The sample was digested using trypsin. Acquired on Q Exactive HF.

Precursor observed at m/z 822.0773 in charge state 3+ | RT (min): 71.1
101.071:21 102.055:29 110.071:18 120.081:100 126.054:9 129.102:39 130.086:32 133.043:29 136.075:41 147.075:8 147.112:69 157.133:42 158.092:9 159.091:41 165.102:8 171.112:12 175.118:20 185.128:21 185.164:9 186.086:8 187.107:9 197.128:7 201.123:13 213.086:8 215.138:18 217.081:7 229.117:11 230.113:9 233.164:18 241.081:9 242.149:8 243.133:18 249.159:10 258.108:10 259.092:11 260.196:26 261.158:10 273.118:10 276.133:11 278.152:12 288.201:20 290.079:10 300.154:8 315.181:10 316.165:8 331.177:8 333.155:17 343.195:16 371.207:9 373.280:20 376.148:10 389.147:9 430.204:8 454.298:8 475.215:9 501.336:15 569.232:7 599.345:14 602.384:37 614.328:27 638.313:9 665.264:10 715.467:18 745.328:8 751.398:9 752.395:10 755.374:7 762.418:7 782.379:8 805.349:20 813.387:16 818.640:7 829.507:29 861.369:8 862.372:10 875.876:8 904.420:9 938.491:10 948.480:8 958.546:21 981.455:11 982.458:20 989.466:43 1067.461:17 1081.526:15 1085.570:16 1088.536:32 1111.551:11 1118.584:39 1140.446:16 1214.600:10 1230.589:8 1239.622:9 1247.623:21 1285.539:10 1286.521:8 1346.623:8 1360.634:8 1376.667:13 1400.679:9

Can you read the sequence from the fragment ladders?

Precursor: m/z 822.0773; charge: 3+; neutral mass: 2463.210 Da.

y series, C-terminal residue first, counted from water plus a proton (19.018):
y1 147.112: +128.094 = K
y2 260.196: +113.084 = L/I
y3 373.280: +113.084 = L/I
y4 501.336: +128.056 = Q
y5 602.384: +101.048 = T
y6 715.467: +113.083 = L/I
y7 829.507: +114.040 = N
y8 958.546: +129.039 = E
y9 1118.584: +160.038 = C(+57.02)
y10 1247.623: +129.039 = E
y11 1376.667: +129.044 = E
From: last y ion; to: whole peptide (MH+); difference: 1087.55 = an unassigned stretch

We read the b series from the N-terminus, starting from a proton (1.007):
b2 185.128: +184.121 = a mass that would fit A + L/I
b3 371.207: +186.079 = W
b5 614.328: +243.121 = a mass that would fit D + K, or R + S
b(n) 989.466: +375.138 = an unassigned stretch
b(n) 1088.536: +99.070 = V
b(n) 1346.623: +258.087 = a gap consistent with E + E

So far the sequence reads [184.121]W[243.121][375.138]VEEC[+57.0215]ENLTQLLK, with masses in place of the unread parts. I and L are not distinguished.

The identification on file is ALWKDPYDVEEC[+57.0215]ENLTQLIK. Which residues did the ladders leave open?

- AL: calculated 184.121, observed 184.121
- KD: calculated 243.122, observed 243.121
- PYD: calculated 375.143, observed 375.138
Peptide mass: 2463.199 Da (calculated).

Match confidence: 99%
Explained peaks:
y1: 147.112
y2: 260.196
y3: 373.280
y4: 501.336
y5: 602.384
y6: 715.467
y7: 829.507
y8: 958.546
y9: 1118.584
y10: 1247.623
y11: 1376.667
b2: 185.128
b3: 371.207
b5: 614.328
b8: 989.466
b9: 1088.536
b11: 1346.623
y1-H2O: 129.102
y1-NH3: 130.086
y10-NH3: 1230.589
a2: 157.133
int. LTQ: 343.195
int. DPY: 376.148
int. WKD: 430.204
int. PYDV: 475.215
Imm-Q: 101.071
Imm-E: 102.055
Imm-C(cam): 133.043
Imm-Y: 136.075
Imm-W: 159.091